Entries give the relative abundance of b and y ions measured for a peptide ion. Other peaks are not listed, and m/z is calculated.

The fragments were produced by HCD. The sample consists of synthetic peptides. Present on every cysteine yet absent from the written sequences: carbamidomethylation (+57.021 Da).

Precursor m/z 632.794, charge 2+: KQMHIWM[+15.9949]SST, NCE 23
• 120.066(26%) y1
• 207.098(13%) y2
• 294.130(5%) y3
• 388.201(8%) b3
• 441.165(16%) y4
• 486.233(45%) b7(2+)
• 525.260(22%) b4
• 529.749(40%) b8(2+)
• 573.265(100%) b9(2+)
• 627.244(26%) y5
• 638.344(70%) b5
• 740.328(6%) y6
• 824.424(25%) b6
• 877.387(13%) y7
• 971.459(20%) b7
• 1008.428(9%) y8
• 1058.491(11%) b8
• 1136.486(7%) y9

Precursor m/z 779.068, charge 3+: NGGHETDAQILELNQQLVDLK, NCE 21
• 147.113(28%) y1
• 260.197(29%) y2
• 366.152(1%) b4
• 375.224(95%) y3
• 455.686(43%) b9(2+)
• 474.292(33%) y4
• 479.272(5%) y8(2+)
• 495.195(3%) b5
• 512.228(86%) b10(2+)
• 535.814(13%) y9(2+)
• 568.770(56%) b11(2+)
• 587.376(20%) y5
• 596.242(2%) b6
• 600.335(8%) y10(2+)
• 633.291(100%) b12(2+)
• 656.877(16%) y11(2+)
• 689.833(21%) b13(2+)
• 711.269(3%) b7
• 713.419(5%) y12(2+)
• 715.435(19%) y6
• 746.855(6%) b14(2+)
• 782.306(7%) b8
• 810.884(20%) b15(2+)
• 843.493(23%) y7
• 874.914(22%) b16(2+)
• 910.365(66%) b9
• 931.456(40%) b17(2+)
• 957.536(69%) y8
• 980.990(30%) b18(2+)
• 1023.449(53%) b10
• 1038.503(18%) b19(2+)
• 1070.620(37%) y9
• 1095.045(10%) b20(2+)
• 1136.533(16%) b11
• 1199.663(41%) y10
• 1265.576(18%) b12
• 1312.747(16%) y11
• 1378.660(6%) b13
• 1425.831(2%) y12
• 1492.703(2%) b14

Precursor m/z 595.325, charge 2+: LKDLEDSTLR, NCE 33
• 175.119(6%) y1
• 242.186(14%) b2
• 357.213(12%) b3
• 389.251(1%) y3
• 470.297(2%) b4
• 476.283(17%) y4
• 538.783(39%) y9(2+)
• 591.310(16%) y5
• 714.367(1%) b6
• 720.352(22%) y6
• 833.436(27%) y7
• 948.463(100%) y8
• 1076.558(3%) y9